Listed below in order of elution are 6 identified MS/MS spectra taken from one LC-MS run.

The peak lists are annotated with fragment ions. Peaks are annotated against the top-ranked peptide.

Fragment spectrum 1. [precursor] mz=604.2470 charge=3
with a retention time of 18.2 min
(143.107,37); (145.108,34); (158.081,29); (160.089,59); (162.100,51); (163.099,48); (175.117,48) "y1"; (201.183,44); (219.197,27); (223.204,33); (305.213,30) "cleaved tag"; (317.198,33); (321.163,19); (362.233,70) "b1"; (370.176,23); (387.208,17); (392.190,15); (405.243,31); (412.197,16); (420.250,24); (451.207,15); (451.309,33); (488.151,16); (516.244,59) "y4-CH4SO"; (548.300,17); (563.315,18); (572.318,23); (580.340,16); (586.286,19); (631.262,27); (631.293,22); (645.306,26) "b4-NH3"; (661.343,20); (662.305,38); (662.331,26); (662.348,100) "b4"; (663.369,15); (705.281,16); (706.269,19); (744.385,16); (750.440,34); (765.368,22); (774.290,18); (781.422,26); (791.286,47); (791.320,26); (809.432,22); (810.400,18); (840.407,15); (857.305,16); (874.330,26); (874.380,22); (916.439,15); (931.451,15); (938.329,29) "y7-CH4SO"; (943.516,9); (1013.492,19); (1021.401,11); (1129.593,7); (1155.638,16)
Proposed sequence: [+304.2054]-GANDFM[+15.9949]C[+57.0215]DEM[+15.9949]ER
ID confidence: fairly high
Not ruled out: none in contention
Error: -4.6 ppm
Backbone bonds with an ion: 3 of 11
Taxon: Felis catus

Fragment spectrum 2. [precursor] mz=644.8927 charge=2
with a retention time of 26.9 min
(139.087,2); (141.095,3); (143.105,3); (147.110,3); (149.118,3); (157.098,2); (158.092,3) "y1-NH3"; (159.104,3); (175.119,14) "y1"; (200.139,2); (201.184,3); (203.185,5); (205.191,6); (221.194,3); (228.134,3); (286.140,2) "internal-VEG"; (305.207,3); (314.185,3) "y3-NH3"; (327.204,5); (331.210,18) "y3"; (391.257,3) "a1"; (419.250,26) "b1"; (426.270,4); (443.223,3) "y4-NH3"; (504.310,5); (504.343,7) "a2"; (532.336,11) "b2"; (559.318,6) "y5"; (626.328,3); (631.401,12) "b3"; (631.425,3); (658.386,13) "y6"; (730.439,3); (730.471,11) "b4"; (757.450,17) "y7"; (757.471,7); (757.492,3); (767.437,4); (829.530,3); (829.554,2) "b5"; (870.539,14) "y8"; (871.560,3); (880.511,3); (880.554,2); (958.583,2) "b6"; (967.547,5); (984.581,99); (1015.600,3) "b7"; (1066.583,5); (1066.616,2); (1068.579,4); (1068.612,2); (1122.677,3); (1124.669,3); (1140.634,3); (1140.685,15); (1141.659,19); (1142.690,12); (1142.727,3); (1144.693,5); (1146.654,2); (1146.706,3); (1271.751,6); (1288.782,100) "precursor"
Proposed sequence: [+304.2054]-NIVVVEGVR
ID confidence: high
Not ruled out: none in contention
Error: -8.4 ppm
Backbone bonds with an ion: 8 of 8
Taxon: Felis catus

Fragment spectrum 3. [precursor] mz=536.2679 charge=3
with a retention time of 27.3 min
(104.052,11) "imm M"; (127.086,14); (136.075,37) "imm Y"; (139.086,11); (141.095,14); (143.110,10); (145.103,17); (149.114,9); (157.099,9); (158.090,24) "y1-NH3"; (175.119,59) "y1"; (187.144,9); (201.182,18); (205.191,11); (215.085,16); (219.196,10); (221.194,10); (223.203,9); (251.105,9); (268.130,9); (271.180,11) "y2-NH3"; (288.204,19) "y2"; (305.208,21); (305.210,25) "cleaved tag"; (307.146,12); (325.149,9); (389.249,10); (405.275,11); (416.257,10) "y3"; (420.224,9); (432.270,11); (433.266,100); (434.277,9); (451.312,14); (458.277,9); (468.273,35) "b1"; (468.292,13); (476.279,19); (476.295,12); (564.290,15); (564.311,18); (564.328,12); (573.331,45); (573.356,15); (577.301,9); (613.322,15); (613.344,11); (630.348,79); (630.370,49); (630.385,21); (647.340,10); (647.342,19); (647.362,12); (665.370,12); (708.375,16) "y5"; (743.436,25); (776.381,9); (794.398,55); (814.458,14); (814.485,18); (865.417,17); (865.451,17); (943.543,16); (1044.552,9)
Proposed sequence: [+304.2054]-YMGQDYEQLR
ID confidence: high
Not ruled out: none in contention
Error: +3.4 ppm
Backbone bonds with an ion: 5 of 9
Taxon: Felis catus

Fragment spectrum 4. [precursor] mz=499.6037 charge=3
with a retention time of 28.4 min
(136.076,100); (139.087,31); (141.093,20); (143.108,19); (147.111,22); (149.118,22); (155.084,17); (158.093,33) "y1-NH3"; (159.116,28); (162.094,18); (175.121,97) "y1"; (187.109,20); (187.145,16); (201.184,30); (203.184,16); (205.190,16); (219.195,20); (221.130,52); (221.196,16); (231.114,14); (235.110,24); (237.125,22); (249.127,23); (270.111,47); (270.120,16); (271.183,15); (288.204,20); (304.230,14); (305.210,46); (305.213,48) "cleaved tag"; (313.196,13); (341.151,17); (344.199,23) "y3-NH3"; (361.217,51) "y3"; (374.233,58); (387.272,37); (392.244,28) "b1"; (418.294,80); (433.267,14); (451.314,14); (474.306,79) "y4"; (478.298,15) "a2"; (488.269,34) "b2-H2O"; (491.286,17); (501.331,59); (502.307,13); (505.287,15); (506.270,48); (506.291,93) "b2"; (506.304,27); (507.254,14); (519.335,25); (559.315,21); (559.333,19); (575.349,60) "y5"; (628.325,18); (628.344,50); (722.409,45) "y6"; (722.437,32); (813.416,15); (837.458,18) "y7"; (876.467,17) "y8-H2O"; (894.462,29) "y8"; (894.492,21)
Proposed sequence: [+304.2054]-SNPGDFTLSVR
ID confidence: high
Not ruled out: none in contention
Error: -3.0 ppm
Backbone bonds with an ion: 9 of 10
Taxon: Felis catus

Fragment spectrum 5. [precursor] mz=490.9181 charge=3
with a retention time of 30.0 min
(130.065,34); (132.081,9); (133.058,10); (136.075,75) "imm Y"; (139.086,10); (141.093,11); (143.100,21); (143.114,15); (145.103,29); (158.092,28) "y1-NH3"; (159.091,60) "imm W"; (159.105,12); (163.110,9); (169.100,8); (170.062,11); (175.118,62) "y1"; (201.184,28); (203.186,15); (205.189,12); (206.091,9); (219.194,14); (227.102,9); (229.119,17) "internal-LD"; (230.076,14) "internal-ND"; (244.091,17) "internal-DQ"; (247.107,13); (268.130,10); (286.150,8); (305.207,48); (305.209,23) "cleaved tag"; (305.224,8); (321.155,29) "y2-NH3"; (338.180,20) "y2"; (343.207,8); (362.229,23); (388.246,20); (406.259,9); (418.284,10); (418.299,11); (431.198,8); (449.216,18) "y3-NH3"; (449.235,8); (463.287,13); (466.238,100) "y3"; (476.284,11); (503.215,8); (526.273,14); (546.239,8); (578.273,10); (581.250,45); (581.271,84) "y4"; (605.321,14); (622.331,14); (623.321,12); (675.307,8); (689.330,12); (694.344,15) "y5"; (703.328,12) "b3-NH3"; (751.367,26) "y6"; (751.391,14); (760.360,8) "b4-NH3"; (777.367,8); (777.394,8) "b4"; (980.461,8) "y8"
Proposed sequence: [+304.2054]-WNDGLDQYR
ID confidence: high
Not ruled out: none in contention
Error: +8.1 ppm
Backbone bonds with an ion: 7 of 8

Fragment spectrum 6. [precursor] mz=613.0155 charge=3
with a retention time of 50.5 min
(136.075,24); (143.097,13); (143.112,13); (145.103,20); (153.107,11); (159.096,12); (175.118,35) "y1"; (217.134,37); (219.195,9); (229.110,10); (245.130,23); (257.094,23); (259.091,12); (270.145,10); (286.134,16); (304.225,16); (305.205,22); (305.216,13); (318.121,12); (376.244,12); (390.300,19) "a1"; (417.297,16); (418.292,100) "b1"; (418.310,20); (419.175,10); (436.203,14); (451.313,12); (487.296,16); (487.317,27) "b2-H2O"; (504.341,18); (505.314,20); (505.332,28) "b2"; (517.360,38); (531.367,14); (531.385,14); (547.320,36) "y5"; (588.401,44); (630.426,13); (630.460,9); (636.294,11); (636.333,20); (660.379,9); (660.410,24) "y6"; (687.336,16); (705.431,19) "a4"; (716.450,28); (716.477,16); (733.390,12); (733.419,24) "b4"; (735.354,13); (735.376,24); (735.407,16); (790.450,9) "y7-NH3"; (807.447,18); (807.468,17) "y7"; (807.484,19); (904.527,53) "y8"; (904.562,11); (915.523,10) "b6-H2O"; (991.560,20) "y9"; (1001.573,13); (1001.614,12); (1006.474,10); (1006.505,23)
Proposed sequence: [+304.2054]-ISPMLSPFISSVVR
ID confidence: high
Not ruled out: none in contention
Error: -13.0 ppm
Backbone bonds with an ion: 9 of 13
Taxon: Felis catus

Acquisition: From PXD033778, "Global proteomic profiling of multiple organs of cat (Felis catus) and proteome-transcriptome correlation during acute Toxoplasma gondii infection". Sample organism: Felis catus. The sample: time: 7 days post-infection. Enzyme: trypsin. Note that the instrument was TripleTOF 5600.